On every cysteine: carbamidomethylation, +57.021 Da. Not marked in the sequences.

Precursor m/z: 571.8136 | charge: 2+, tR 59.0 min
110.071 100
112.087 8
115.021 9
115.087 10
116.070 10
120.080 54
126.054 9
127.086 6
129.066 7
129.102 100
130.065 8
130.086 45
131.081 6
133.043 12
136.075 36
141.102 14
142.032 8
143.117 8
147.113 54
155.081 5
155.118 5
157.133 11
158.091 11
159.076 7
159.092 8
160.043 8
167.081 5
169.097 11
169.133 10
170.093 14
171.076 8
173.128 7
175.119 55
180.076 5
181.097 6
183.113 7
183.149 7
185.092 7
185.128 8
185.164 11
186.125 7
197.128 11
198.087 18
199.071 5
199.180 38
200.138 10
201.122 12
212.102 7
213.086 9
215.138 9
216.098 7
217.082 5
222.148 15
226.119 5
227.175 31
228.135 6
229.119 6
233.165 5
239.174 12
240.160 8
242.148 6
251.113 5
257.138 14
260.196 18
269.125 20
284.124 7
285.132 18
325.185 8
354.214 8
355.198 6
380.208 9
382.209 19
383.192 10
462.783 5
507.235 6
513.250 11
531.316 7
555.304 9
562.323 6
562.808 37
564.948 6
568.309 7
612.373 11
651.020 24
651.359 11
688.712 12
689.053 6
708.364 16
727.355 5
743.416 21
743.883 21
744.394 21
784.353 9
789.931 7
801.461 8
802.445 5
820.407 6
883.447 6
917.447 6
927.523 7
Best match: QSALMVN(-nh3)GVLK
Conf.: medium, 70%
Not ruled out: none
Observed mass: 1141.613 Da
Explained peaks:
129.10 → y1-H2O
130.09 → y1-NH3
147.11 → y1
198.09 → b2-H2O
199.07 → b2-NH3
216.10 → b2
260.20 → y2
269.13 → b3-H2O
382.21 → b4-H2O
383.19 → b4-NH3
513.25 → b5-H2O
562.81 → parent-H2O++
612.37 → y6
727.36 → b7
743.42 → y7
784.35 → b8
883.45 → b9
927.52 → y9

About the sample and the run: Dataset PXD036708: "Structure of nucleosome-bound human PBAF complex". Sample organism: Homo sapiens. Recorded for this sample: strain: Expi293F; material: purified recombinant PBAF complex bound to acetylated nucleosome; treatment: DSS cross-linking with ADP-BeF3. The proteins were cleaved with trypsin. Spectra from Q Exactive, fragmentation method HCD.